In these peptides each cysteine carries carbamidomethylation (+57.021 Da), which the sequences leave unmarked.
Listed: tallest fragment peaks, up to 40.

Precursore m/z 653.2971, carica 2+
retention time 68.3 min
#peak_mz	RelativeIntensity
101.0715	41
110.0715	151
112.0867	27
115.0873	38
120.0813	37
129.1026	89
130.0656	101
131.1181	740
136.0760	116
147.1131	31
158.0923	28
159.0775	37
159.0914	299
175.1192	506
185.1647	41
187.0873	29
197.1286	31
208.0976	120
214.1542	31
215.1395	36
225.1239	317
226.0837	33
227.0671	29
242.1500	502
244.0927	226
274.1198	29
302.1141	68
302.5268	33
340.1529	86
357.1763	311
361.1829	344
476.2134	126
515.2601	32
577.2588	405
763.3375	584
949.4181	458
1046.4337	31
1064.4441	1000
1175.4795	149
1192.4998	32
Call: LQDWWTDADR
Est. probability: 0.99
Runners-up: none
Modifications: none | Formula: C58H80N16O19 | Error: +0.8 ppm | Bonds covered: 8 of 9 | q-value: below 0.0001 | Observed mass: 1304.580 Da | Order not fixed by the main ion series: A8-D9
Peaks accounted for: y8+ (1064.4441), y6+ (763.3375), y1+ (175.1192), b2+ (242.1500), y7+ (949.4181), y5+ (577.2588), y3+ (361.1829), b2-NH3+ (225.1239), b3+ (357.1763), Imm-W (159.0914), internal-QD (244.0927), y9-NH3+ (1175.4795), y4+ (476.2134), b3-NH3+ (340.1529), internal-DW (302.1141), Imm-Q (101.0715), y9+ (1192.4998), a2+ (214.1542), y8-H2O+ (1046.4337), internal-DW-CO (274.1198), y1-NH3+ (158.0923), Imm-R-NH3 (112.0867)

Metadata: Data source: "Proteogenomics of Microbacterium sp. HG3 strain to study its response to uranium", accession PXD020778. Derived from Microbacterium sp. Sample details: strain: HG3. Protease for the digest: trypsin. Mass spectrometer used: Q Exactive HF.